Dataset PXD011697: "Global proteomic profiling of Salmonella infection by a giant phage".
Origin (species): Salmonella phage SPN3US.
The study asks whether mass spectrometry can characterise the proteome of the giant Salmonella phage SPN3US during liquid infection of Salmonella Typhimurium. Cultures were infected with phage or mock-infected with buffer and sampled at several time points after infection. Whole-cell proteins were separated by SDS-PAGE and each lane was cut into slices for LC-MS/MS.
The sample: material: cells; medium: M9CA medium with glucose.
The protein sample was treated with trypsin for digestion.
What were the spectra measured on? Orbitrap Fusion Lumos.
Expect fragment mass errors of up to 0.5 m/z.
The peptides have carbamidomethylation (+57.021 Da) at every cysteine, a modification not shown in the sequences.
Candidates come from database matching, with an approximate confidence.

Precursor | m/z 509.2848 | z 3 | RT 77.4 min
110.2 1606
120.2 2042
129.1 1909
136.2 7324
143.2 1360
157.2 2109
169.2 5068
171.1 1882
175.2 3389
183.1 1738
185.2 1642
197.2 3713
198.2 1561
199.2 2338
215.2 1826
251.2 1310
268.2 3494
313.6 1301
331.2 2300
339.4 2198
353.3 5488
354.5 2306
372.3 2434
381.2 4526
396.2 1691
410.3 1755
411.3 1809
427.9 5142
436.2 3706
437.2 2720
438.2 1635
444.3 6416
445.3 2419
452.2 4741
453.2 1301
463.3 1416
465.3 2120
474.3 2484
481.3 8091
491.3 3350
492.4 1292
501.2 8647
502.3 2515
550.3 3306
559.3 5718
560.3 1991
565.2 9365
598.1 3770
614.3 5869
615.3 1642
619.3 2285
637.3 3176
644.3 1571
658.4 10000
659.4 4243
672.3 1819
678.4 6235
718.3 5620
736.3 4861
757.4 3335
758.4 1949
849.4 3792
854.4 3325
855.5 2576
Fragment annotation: 136.2 = imm. Y, 143.2 = a2, 157.2 = y1-H2O, 171.1 = b2, 175.2 = y1, 268.2 = b3, 331.2 = y3, 381.2 = b4, 427.9 = y8++, 444.3 = y4, 445.3 = y4 iso1, 452.2 = b5, 453.2 = b5 iso1, 491.3 = b6-H2O, 492.4 = b6-H2O iso1, 559.3 = y5, 560.3 = y5 iso1, 658.4 = y6, 659.4 = y6 iso1, 672.3 = b7, 678.4 = y13++, 757.4 = y7, 758.4 = y7 iso1, 854.4 = y8
Top hit: (+26.02)-SGPLAGYPVVDLGVR, probability 0.85
Modified residues: an acetaldehyde adduct on the N-terminus | Calculated mass: 1524.8300 Da | Mass error: +1.7 ppm | Explained intensity: 42% | Bond coverage: 11 of 14